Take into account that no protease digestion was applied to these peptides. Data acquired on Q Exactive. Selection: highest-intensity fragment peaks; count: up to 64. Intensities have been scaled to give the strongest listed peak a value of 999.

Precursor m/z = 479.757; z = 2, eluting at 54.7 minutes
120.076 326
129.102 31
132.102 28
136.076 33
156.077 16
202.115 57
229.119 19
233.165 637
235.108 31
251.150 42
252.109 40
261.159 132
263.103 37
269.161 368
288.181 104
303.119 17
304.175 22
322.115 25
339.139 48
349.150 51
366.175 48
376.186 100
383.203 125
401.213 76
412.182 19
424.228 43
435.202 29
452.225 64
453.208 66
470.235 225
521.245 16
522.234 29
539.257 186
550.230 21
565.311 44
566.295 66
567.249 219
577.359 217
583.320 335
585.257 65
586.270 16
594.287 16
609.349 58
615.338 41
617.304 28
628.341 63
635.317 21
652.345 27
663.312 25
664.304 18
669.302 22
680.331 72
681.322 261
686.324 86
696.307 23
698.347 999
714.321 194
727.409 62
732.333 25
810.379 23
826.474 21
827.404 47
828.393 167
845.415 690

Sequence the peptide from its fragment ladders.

Precursor neutral mass is 957.499 Da (m/z 479.757, charge state 2+).

With water plus a proton (19.018) as the starting point, the y ladder from the C-terminus reads:
y1 132.102: +113.084 = L/I
y2 269.161: +137.059 = H
y3 383.203: +114.042 = N
y4 470.235: +87.032 = S
y5 583.320: +113.085 = L/I
y6 698.347: +115.027 = D
y7 845.415: +147.068 = F
Between the last y ion and the whole peptide (MH+): 113.09 = L/I

Reading from the N-terminal end, the b series starts at a proton (1.007):
b2 261.159: +260.152 = a gap that may be F + L/I (this step gives no order)
b3 376.186: +115.027 = D
b? 827.404: +451.218 = a gap (residues unknown)
Last b -> MH+ - H2O (whole peptide): 113.09 = L/I

Sequence matched: IFDLSNHL (theoretical mass 957.492 Da). The mass differences alone cannot distinguish L from I.

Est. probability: 99%
Labelled peaks: y1 = 132.10, internal DL = 229.12, a2 = 233.17, internal FD-CO = 235.11, y2-H2O = 251.15, internal NH = 252.11, b2 = 261.16, internal FD = 263.10, y2 = 269.16, internal SNH = 339.14, y3-NH3 = 366.18, b3 = 376.19, y3 = 383.20, y4-H2O = 452.23, y4-NH3 = 453.21, y4 = 470.24, y5-H2O = 565.31, y5-NH3 = 566.30, y5 = 583.32, y6-H2O = 680.33, y6-NH3 = 681.32, y6 = 698.35, b7-NH3 = 810.38, b7 = 827.40, y7-NH3 = 828.39, y7 = 845.42